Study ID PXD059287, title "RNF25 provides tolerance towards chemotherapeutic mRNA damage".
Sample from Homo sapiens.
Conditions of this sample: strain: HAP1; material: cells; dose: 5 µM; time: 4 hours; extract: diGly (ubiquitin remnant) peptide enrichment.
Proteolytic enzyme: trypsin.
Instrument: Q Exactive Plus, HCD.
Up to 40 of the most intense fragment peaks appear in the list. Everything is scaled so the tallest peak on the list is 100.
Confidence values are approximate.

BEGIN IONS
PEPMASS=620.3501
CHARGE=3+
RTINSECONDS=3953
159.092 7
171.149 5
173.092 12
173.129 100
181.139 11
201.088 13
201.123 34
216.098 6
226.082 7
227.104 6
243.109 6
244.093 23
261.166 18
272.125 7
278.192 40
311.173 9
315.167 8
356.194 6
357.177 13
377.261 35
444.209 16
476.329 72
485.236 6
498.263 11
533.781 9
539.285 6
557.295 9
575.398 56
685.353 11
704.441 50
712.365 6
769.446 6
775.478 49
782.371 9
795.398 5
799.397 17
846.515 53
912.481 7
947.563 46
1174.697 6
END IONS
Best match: TVNELQNLTAAEVVVPR[Label:13C(6)] - near certain, 99%
Chemical formula: C74[13C]6H137N23O27
Precursor mass error: +1.6 ppm
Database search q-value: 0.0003
Source protein: Insulin-like growth factor 2 mRNA-binding protein 1 (IGF2BP1, Q9NZI8)
Residues: 509-525
Species: Homo sapiens
Ion assignments:
m/z 173.13: a2
m/z 476.33: y4
m/z 575.40: y5
m/z 846.52: y8
m/z 704.44: y6
m/z 775.48: y7
m/z 947.56: y9
m/z 278.19: y2
m/z 377.26: y3
m/z 201.12: b2
m/z 244.09: internal-NE
m/z 261.17: y2-17
m/z 799.40: b7
m/z 444.21: b4
m/z 201.09: internal-AE
m/z 357.18: internal-NEL
m/z 173.09: internal-TA
m/z 181.14: y1
m/z 685.35: b6
m/z 782.37: b7-17
m/z 557.30: b5
m/z 315.17: b3
m/z 912.48: b8
m/z 226.08: internal-NE-18
m/z 272.13: internal-AAE
m/z 1174.70: y11
m/z 243.11: internal-QN
m/z 485.24: internal-NELQ
m/z 216.10: internal-NE-28
m/z 356.19: internal-LQN
m/z 539.29: b5-18